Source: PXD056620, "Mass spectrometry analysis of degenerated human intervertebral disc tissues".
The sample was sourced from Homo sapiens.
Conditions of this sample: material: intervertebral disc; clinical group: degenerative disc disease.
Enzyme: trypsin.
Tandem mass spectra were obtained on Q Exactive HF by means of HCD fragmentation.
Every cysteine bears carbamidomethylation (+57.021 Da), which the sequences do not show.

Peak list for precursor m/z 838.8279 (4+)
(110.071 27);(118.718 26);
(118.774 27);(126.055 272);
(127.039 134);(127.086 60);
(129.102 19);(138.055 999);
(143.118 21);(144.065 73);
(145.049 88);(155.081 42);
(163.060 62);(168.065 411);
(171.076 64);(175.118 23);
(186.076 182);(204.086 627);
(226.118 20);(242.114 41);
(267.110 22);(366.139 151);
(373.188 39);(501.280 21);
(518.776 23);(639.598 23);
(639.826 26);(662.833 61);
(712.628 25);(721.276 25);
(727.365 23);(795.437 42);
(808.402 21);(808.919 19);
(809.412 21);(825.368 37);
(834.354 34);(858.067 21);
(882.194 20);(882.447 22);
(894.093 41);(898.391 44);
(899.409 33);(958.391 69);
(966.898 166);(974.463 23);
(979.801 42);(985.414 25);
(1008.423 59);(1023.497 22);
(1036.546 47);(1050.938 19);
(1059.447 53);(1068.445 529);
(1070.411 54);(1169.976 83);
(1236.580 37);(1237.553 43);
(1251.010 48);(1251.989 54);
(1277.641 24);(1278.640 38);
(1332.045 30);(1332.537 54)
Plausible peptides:
#1 HEEGHMLN[+1419.5022]CTCFGQGR 0.90
PTMs: an N-glycan of composition HexNAc3Hex5 on N8; Share of listed intensity explained: 65%; Protein: Fibronectin (FN1, P02751); Measured neutral mass: 3351.282 Da; Order not shown by the fragments: H1-E2, E3-M6, T10-G15
Marked peaks: 175.118 (y1 +R); 825.368 (y7); 985.414 (y8 +C); 267.110 (b2 +HE); 721.276 (b6); 834.354 (b7 +L); 138.055 (HexNAc fragment oxonium); 144.065 (HexNAc fragment oxonium); 168.065 (HexNAc-2H2O oxonium); 186.076 (HexNAc-H2O oxonium); 204.086 (HexNAc oxonium); 366.139 (HexHexNAc oxonium); 712.628 (Y1³⁺); 966.898 (Y0²⁺); 1068.445 (Y1²⁺); 1169.976 (Y2²⁺); 1251.010 (Y3²⁺); 1332.045 (Y4²⁺); 110.071 (immonium H); 1332.537 (Y4²⁺ M+1)